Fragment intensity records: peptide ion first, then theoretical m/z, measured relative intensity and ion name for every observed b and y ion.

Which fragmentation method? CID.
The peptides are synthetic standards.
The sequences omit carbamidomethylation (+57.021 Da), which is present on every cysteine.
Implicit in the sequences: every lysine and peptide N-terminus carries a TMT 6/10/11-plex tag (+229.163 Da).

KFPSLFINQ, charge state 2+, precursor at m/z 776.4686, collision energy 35
261.119[4] y2,
374.203[2] y3,
459.794[5] b4^2+,
516.336[20] b5^2+,
521.272[2] y4,
587.428[13] b1,
589.871[33] b6^2+,
634.356[1] y5,
646.413[30] b7^2+,
703.434[100] b8^2+,
734.497[12] b2,
818.441[4] y7,
918.581[3] b4,
965.509[3] y8,
1031.665[8] b5,
1178.734[10] b6,
1291.818[11] b7,
1405.861[1] b8

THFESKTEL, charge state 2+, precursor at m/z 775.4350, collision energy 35
331.218[14] b1,
468.277[17] b2,
594.843[32] b6^2+,
610.330[18] y8^2+,
615.345[16] b3,
645.366[22] b7^2+,
709.888[100] b8^2+,
719.450[43] y4,
744.388[53] b4,
806.482[43] y5,
831.420[5] b5,
935.525[34] y6,
1082.593[34] y7,
1219.652[32] y8

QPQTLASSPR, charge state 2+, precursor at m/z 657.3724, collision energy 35
272.172[2] y2,
358.229[37] b1,
359.204[6] y3,
446.236[2] y4,
517.273[3] y5,
583.340[3] b3,
630.357[5] y6,
684.388[4] b4,
731.405[5] y7,
797.472[6] b5,
859.463[2] y8,
868.509[7] b6,
955.541[6] b7,
956.516[100] y9,
1042.573[6] b8,
1139.626[1] b9

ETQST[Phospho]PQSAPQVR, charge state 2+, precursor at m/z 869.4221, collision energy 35
359.213[3] b1,
460.260[2] b2,
499.299[13] y4,
570.336[10] y5,
588.319[5] b3,
639.796[3] y11^2+,
657.368[8] y6,
675.351[4] b4,
856.365[1] b5,
882.479[100] y8,
1063.493[1] y9,
1081.476[4] b7,
1150.525[7] y10,
1239.546[2] b9,
1379.631[2] y12,
1563.725[2] b12

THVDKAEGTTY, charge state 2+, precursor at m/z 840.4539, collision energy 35
331.218[9] b1,
441.198[1] y4,
468.277[13] b2,
520.319[19] b5^2+,
555.837[20] b6^2+,
557.285[2] y8^2+,
567.345[15] b3,
570.241[4] y5,
606.819[13] y9^2+,
620.359[73] b7^2+,
641.278[8] y6,
648.869[21] b8^2+,
675.349[10] y10^2+,
682.372[100] b4,
699.393[31] b9^2+,
749.917[50] b10^2+,
998.536[91] y7,
1039.630[3] b5,
1110.667[4] b6,
1113.562[28] y8,
1212.631[13] y9,
1239.710[2] b7,
1296.731[1] b8,
1349.690[19] y10

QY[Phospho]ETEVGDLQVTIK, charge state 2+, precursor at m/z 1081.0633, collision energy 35
358.229[7] b1,
376.276[59] y1,
489.360[23] y2,
523.326[5] y7^2+,
590.407[37] y3,
601.258[7] b2,
665.893[1] y10^2+,
689.476[21] y4,
716.416[4] y11^2+,
730.301[20] b3,
780.938[3] y12^2+,
817.534[21] y5,
831.349[9] b4,
902.453[6] y13^2+,
930.619[83] y6,
960.391[34] b5,
1045.646[41] y7,
1059.460[100] b6,
1102.667[51] y8,
1116.481[15] b7,
1201.735[27] y9,
1231.508[83] b8,
1330.778[10] y10,
1344.592[18] b9,
1431.826[13] y11,
1472.651[15] b10,
1560.868[6] y12,
1571.719[24] b11,
1672.767[3] b12,
1785.851[8] b13,
1803.898[4] y13

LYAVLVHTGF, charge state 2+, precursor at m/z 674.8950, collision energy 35
324.155[3] y3,
343.254[4] b1,
461.214[24] y4,
506.318[4] b2,
513.321[63] b7^2+,
560.283[5] y5,
563.845[83] b8^2+,
577.355[16] b3,
592.355[29] b9^2+,
676.423[3] b4,
772.435[1] y7,
789.507[49] b5,
843.472[1] y8,
888.576[100] b6,
1006.536[3] y9,
1025.635[7] b7

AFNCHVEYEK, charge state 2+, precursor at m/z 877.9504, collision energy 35
301.207[14] b1,
376.276[62] y1,
430.208[1] b5^2+,
448.276[22] b2,
505.318[27] y2,
517.279[4] y6^2+,
544.263[7] b7^2+,
562.319[28] b3,
597.295[4] y7^2+,
625.795[6] b8^2+,
654.316[3] y8^2+,
668.382[100] y3,
690.316[4] b9^2+,
722.349[32] b4,
727.850[26] y9^2+,
797.424[82] y4,
859.408[93] b5,
896.493[46] y5,
958.477[50] b6,
1033.552[53] y6,
1087.519[71] b7,
1193.582[31] y7,
1250.583[26] b8,
1307.625[31] y8,
1379.625[56] b9,
1454.694[25] y9

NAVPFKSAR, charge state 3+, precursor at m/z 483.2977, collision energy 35
175.119[39] y1,
246.156[13] y2,
333.188[33] y3,
344.213[12] b1,
345.727[9] y4^2+,
415.250[41] b2,
419.261[6] y5^2+,
467.787[85] y6^2+,
514.319[35] b3,
517.321[9] y7^2+,
552.840[33] y8^2+,
558.352[40] b6^2+,
601.869[74] b7^2+,
637.387[100] b8^2+,
690.446[4] y4,
758.440[1] b5,
837.514[2] y5,
934.567[9] y6,
1033.636[2] y7